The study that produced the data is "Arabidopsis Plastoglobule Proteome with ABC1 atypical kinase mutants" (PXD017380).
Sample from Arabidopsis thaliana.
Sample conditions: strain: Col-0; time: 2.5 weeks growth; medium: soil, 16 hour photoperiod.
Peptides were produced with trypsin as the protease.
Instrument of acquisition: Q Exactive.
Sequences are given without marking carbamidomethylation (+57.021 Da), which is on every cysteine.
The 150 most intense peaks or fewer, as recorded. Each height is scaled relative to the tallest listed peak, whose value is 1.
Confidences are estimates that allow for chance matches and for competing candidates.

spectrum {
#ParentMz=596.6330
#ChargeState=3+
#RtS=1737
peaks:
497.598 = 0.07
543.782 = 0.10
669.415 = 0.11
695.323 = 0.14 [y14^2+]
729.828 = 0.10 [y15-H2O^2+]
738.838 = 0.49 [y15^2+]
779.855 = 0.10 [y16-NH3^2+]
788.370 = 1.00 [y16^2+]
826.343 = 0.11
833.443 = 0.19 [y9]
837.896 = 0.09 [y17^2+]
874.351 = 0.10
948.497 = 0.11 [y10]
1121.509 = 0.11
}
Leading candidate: IVVSSCGHDGPFGATGVK
P(correct): 0.90
Modified residues: only the fixed ones
Precursor error: +5.6 ppm
Stretches of unproven order: S5-H8, G10-K18